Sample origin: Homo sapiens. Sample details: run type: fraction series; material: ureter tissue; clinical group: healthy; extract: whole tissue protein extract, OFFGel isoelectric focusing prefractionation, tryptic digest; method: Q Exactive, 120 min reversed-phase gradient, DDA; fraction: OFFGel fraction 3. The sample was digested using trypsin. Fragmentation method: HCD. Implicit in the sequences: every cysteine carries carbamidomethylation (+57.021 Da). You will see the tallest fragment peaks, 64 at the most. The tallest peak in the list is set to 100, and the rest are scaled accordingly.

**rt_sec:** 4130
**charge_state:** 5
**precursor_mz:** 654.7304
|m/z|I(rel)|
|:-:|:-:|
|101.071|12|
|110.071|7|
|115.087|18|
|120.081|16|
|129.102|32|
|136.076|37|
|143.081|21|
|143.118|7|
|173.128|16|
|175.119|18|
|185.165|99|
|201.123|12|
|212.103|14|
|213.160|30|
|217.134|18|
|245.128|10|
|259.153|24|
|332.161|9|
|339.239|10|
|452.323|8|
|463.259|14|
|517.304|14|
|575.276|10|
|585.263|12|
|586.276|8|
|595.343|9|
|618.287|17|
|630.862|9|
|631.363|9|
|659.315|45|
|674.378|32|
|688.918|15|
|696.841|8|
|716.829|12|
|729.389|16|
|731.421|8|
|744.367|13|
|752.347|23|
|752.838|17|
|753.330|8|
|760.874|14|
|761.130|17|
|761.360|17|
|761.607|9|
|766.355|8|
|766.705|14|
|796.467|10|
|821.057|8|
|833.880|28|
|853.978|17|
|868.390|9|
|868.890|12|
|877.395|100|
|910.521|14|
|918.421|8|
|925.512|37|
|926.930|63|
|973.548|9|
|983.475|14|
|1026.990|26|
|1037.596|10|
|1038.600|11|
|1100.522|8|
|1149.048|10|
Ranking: {"VIQNNLKYPFSIVSYADHFYHTDWRR": 0.99}
Mods: none; Formula: C153H217N41O40; Calculated monoisotopic mass: 3268.6207 Da; Precursor mass error: -1.5 ppm; Backbone bonds with an ion: 14 of 25; Source protein: Nidogen-2 (NID2, Q14112); Precursor neutral mass: 3268.616 Da; Order taken from the database: V1-I2, Q3-Y8, H18-H21, T22-D23, W24-R25
Ion assignments:
y1 175.119
y3 517.304
y3(2+) 259.153
y5(3+) 245.128
y9(2+) 659.315
y10(2+) 716.829
y11(2+) 752.347
y12(2+) 833.880
y13(2+) 877.395
y13(3+) 585.263
y14(2+) 926.930
y14(3+) 618.287
y15(2+) 983.475
y16(2+) 1026.990
y17(2+) 1100.522
y18(2+) 1149.048
b2 213.160
b8 973.548
y13-18(2+) 868.390
y13-17(2+) 868.890
y14-17(2+) 918.421
a2 185.165
internal-SI-28 173.128
internal-SI 201.123
internal-PFS 332.161
immonium Q 101.071
immonium H 110.071
immonium F 120.081
immonium Y 136.076